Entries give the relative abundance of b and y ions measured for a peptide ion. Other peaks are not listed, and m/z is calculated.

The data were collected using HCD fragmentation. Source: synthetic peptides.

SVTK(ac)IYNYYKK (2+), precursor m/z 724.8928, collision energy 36
(147.113 24) y1
(187.108 99) b2
(275.208 37) y2
(288.155 13) b3
(438.271 42) y3
(458.261 7) b4
(581.319 12) y8++
(601.334 33) y4
(631.843 5) y9++
(715.377 32) y5
(878.441 100) y6
(991.525 87) y7
(1161.630 23) y8
(1262.678 36) y9

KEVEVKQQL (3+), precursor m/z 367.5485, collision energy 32
(132.102 74) y1
(258.145 38) b2
(293.166 13) b5++
(357.213 81) b3
(421.243 13) b7++
(422.250 4) y7++
(485.272 6) b8++
(486.256 51) b4
(516.314 6) y4
(585.324 100) b5
(713.419 26) b6

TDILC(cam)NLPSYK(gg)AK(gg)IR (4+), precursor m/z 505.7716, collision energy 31
(175.119 5) y1
(217.082 6) b2
(288.203 4) y2
(330.166 11) b3
(397.560 5) y8+++
(443.250 7) b4
(503.793 8) y6++
(530.341 5) y3
(547.309 6) y7++
(595.836 100) y8++
(601.378 12) y4
(603.281 5) b5
(652.378 3) y9++
(709.399 2) y10++
(717.324 10) b6
(789.414 2) y11++
(830.408 1) b7
(1006.579 6) y6
(1093.611 6) y7
(1190.664 2) y8

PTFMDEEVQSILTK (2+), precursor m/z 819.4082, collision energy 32
(147.113 33) y1
(199.108 100) b2
(248.160 67) y2
(346.176 83) b3
(361.245 67) y3
(474.329 17) y4
(561.361 50) y5
(592.244 33) b5
(689.419 50) y6
(788.488 50) y7
(850.329 33) b7
(917.530 50) y8
(949.397 17) b8
(1046.573 50) y9
(1161.600 100) y10
(1292.640 83) y11
(1439.709 67) y12
(1540.756 33) y13

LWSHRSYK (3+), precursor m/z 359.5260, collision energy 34
(147.113 66) y1
(310.176 11) y2
(345.688 50) y5++
(389.204 68) y6++
(397.208 9) y3
(482.243 54) y7++
(553.309 35) y4
(690.368 45) y5
(777.400 100) y6

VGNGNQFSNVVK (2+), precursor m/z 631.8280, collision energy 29
(147.113 53) y1
(157.097 18) b2
(246.181 54) y2
(271.140 18) b3
(328.162 12) b4
(345.250 15) y3
(411.229 2) y7++
(442.204 14) b5
(459.293 20) y4
(468.251 3) y8++
(496.762 4) y9++
(546.325 69) y5
(553.783 16) y10++
(570.263 7) b6
(582.294 19) y11++
(693.393 100) y6
(717.331 4) b7
(821.452 48) y7
(918.406 9) b9
(935.495 33) y8
(992.516 52) y9
(1017.475 13) b10
(1106.559 12) y10
(1116.543 5) b11
(1163.580 31) y11

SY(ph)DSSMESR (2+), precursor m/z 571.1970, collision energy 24
(175.119 8) y1
(262.151 27) y2
(331.069 72) b2
(391.194 34) y3
(446.096 44) b3
(522.234 22) y4
(527.681 1) y8++
(533.128 16) b4
(609.266 34) y5
(620.160 5) b5
(696.298 45) y6
(811.325 100) y7
(880.243 4) b7
(1054.355 7) y8